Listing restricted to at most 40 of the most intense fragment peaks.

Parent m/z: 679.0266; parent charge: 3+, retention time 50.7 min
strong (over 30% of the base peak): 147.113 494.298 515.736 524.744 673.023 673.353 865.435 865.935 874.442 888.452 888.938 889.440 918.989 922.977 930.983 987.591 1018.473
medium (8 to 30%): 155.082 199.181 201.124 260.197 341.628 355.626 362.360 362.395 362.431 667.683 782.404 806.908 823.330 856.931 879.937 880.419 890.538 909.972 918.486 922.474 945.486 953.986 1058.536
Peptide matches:
  QASQQELPKPPILSGYLK plus a calcium ion in place of two protons (+37.947 Da), site not determined - weak
Neutral mass: 2034.058 Da
Ions assigned: 147.113 = y1 | 201.124 = internal-LS | 260.197 = y2 | 494.298 = y9²⁺ | 515.736 = b9-H2O²⁺ | 524.744 = b9²⁺ | 673.023 = parent-H2O³⁺ | 673.353 = parent-NH3³⁺ | 806.908 = b15²⁺ | 823.330 = b7 | 890.538 = y8 | 909.972 = y16-NH3²⁺ | 918.486 = y16²⁺ | 945.486 = y17-NH3²⁺ | 987.591 = y9

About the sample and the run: Species sampled: Dictyostelium discoideum. The sample was digested using trypsin. Acquired on Q Exactive with HCD.